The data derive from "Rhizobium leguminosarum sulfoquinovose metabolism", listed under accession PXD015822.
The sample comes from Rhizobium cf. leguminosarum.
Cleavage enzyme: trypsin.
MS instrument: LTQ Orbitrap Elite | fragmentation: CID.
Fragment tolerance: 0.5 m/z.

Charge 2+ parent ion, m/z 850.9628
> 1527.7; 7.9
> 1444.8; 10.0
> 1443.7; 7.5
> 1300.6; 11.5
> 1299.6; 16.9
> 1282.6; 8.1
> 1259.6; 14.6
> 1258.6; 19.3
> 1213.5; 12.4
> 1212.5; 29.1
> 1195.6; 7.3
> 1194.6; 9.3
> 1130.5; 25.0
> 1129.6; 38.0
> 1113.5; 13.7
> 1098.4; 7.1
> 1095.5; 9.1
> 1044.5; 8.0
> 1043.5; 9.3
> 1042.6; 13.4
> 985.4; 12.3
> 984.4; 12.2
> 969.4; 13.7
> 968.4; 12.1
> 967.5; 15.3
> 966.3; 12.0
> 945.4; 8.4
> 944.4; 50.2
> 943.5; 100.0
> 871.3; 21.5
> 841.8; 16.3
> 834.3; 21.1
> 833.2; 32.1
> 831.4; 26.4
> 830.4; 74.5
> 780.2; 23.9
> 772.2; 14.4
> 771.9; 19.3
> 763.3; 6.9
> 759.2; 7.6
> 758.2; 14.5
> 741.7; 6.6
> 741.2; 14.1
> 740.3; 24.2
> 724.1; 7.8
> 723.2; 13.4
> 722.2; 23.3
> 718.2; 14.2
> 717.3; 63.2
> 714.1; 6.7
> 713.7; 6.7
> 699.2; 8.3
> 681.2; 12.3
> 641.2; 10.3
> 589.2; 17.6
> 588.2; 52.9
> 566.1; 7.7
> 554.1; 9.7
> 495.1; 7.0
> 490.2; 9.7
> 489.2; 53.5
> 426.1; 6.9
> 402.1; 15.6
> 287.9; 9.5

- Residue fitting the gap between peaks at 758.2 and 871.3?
  The separation is 113.1, consistent with leucine or isoleucine (L/I) at residue mass 113.1.

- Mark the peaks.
  287.9 -> y2 | 402.1 -> y3 | 489.2 -> y4 | 588.2 -> y5 | 717.3 -> y6 | 830.4 -> y7 | 943.5 -> y8 | 1042.6 -> y9 | 1129.6 -> y10 | 1258.6 -> y11 | 1443.7 -> y13 | 722.2 -> y13(2+) | 771.9 -> y14(2+) | 758.2 -> b8 | 871.3 -> b9 | 984.4 -> b10 | 1113.5 -> b11 | 1212.5 -> b12 | 1299.6 -> b13 | 699.2 -> y6-18 | 426.1 -> b5-17 | 554.1 -> b6-18 | 641.2 -> b7-18 | 740.3 -> b8-18 | 966.3 -> b10-18 | 967.5 -> b10-17 | 1095.5 -> b11-18 | 1282.6 -> b13-17 | 841.8 -> precursor-18(2+) | 490.2 -> y4 iso1 | 589.2 -> y5 iso1 | 718.2 -> y6 iso1 | 759.2 -> b8 iso1 | 831.4 -> y7 iso1 | 944.4 -> y8 iso1 | 1043.5 -> y9 iso1 | 1130.5 -> y10 iso1 | 1213.5 -> b12 iso1 | 1259.6 -> y11 iso1 | 1300.6 -> b13 iso1

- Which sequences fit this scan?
  SAVGQESVILEVSNLR, very strong

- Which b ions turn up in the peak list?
  b8, b9, b10, b11, b12 and b13.

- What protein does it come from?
  Ribosomal RNA small subunit methyltransferase G (rsmG, A0A7Y2R1W3, Rhizobium laguerreae), residues 187 to 202.

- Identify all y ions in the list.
  y2, y3, y4, y5, y6, y7, y8, y9, y10, y11, y13 and y14.